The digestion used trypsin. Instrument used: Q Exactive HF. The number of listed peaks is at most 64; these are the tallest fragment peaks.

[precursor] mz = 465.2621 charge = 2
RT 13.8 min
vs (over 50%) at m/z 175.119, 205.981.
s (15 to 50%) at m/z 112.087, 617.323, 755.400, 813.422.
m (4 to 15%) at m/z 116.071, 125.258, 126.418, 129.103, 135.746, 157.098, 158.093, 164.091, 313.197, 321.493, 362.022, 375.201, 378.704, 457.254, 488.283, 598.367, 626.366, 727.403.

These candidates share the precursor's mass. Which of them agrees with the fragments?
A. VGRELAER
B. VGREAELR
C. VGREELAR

Choose A, VGRELAER. Ion types: b and y; matched: 8 for A, 6 for B and 6 for C.

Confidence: 0.99
Labelled peaks: {"y_1": 175.119, "y_3": 375.201, "y_4": 488.283, "y_5": 617.323, "b_2": 157.098, "b_3": 313.197, "b_6": 626.366, "b_7": 755.400, "y_1-17": 158.093, "y_6-17^2+": 378.704, "y_7-17": 813.422, "a_2": 129.103, "a_6": 598.367, "R-17 immonium": 112.087}